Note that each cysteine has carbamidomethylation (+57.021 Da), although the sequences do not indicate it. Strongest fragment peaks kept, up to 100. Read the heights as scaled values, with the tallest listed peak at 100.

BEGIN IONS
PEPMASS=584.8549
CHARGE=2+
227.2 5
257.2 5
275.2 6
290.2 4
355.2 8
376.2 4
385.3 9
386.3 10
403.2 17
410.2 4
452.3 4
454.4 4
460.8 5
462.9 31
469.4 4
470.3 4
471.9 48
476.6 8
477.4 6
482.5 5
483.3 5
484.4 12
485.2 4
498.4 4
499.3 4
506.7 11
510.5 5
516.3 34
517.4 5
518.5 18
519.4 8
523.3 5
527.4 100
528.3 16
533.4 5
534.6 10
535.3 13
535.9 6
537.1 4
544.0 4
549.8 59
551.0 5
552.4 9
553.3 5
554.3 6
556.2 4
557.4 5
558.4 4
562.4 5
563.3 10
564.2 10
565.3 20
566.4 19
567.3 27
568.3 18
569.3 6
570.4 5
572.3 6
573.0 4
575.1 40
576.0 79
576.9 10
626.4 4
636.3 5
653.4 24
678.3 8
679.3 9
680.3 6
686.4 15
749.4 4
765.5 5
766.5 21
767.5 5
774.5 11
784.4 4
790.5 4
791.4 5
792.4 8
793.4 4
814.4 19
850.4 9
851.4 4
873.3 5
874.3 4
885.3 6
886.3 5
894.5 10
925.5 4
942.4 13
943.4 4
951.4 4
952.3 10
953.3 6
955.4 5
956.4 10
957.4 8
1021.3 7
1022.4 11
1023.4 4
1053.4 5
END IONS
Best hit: LIQQVALQQK
Match confidence: 99%
Lower-ranked matches: none
Mods: none; Molecular formula: C52H93N15O15; Error: -2.0 ppm; Intensity explained: 33%
Annotated peaks: 275.2 = y2, 403.2 = y3, 516.3 = y4, 686.4 = y6, 814.4 = y7, 942.4 = y8, 471.9 = y8++, 227.2 = b2, 355.2 = b3, 653.4 = b6, 766.5 = b7, 894.5 = b8, 257.2 = y2-H2O, 385.3 = y3-H2O, 386.3 = y3-NH3, 565.3 = b5-NH3, 636.3 = b6-NH3, 749.4 = b7-NH3, 554.3 = a5, 576.0 = parent-H2O++, 517.4 = y4 13C, 767.5 = b7 13C, 943.4 = y8 13C

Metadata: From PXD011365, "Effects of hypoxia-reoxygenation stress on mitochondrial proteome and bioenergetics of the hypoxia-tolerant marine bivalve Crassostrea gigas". Sample: Magallana gigas. The sample: material: gill mitochondria; extract: phosphoprotein-enriched mitochondrial proteins. The digesting enzyme was trypsin. Low-resolution MS/MS; allow 0.5 m/z on fragment masses.